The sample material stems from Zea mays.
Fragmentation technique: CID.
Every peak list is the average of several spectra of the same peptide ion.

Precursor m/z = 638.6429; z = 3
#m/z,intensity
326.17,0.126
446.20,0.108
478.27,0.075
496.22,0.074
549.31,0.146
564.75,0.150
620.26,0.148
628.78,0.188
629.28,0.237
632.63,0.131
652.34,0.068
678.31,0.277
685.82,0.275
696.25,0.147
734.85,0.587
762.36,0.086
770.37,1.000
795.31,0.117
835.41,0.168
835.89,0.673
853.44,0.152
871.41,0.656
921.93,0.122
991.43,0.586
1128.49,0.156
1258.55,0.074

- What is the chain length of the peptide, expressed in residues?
  17 amino acid residues.

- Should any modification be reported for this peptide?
  Yes. The peptide carries the following: carbamidomethylation on C14 and carbamidomethylation on C16.

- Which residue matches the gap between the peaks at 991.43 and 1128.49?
  That is a gap of 137.06, so it matches histidine (H) (residue mass 137.06).

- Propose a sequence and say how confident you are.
  ATAMALVQHPVVNC(+57.02)SC(+57.02)R (0.99)

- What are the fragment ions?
  y_5 at 696.25, y_6 at 795.31, y_8 at 991.43, y_8^2+ at 496.22, y_9 at 1128.49, y_9^2+ at 564.75, y_10^2+ at 628.78, y_11^2+ at 678.31, y_12^2+ at 734.85, y_13^2+ at 770.37, y_14^2+ at 835.89, y_15^2+ at 871.41, y_16^2+ at 921.93, b_5 at 446.20, y_10-NH3^2+ at 620.26, parent-H2O^3+ at 632.63, internal-LVQH at 478.27, y_10^2+ isotope at 629.28

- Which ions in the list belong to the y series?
  y5, y6, y8, y9, y10, y11, y12, y13, y14, y15 and y16.

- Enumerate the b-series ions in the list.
  b5.

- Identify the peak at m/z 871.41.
  The signal at m/z 871.41 corresponds to y_15^2+, namely the last 15 residues (AMALVQHPVVNCSCR), charge 2+.